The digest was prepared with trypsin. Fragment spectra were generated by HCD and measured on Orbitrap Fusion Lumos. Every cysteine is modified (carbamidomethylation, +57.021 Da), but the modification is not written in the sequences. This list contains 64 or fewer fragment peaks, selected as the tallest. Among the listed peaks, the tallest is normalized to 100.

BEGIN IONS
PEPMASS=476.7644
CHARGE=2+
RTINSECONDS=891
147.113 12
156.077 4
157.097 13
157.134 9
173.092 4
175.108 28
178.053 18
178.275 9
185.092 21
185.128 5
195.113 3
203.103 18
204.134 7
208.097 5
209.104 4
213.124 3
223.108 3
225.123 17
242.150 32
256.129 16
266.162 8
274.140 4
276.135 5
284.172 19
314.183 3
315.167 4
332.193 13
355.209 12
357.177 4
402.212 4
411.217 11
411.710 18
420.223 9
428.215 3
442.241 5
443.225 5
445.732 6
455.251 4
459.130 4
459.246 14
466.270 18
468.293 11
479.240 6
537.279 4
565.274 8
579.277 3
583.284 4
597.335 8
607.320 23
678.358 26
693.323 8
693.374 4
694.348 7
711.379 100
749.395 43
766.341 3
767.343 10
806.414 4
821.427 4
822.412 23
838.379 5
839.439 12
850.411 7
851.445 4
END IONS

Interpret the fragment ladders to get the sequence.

Since the precursor at m/z 476.7644 has charge 2+, its neutral mass is 951.514 Da.

Here is the y series, read from the C-terminus and starting from water plus a proton (19.018):
y1 147.113: +128.095 = K
y2 284.172: +137.059 = H
y3 355.209: +71.037 = A
y4 468.293: +113.084 = L/I
y5 597.335: +129.042 = E
y6 711.379: +114.044 = N
y7 839.439: +128.060 = Q
Final y -> MH+: 113.08 = L/I

b ions: N-terminus first, starting mass one proton (1.007):
b2 242.150: +241.143 = perhaps L/I + Q (order unknown)
b ion 806.414: +564.264 = an open gap
Gap between the last b ion and the whole peptide (MH+, less water): 128.10 = K

The peptide in the match is LQNELAHK, at 951.514 Da by calculation. The mass differences alone cannot distinguish L from I.

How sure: 99%
Marked peaks:
- y1, 147.113
- LA-CO internal, 157.134
- LA internal, 185.128
- AH internal, 209.104
- b2-NH3, 225.123
- b2, 242.150
- y2-H2O, 266.162
- y2, 284.172
- y3, 355.209
- NEL internal, 357.177
- y7-H2O(2+), 411.217
- y7-NH3(2+), 411.710
- y7(2+), 420.223
- NELA internal, 428.215
- y4, 468.293
- y5, 597.335
- y6-H2O, 693.374
- y6-NH3, 694.348
- y6, 711.379
- b7, 806.414
- y7-H2O, 821.427
- y7-NH3, 822.412
- y7, 839.439
Likely also present: TTAAFQQGK (2+, m/z 476.25): b2 203.103, y2 204.134, b3 274.140, y3 332.193, y5 607.320, y6 678.358, y7 749.395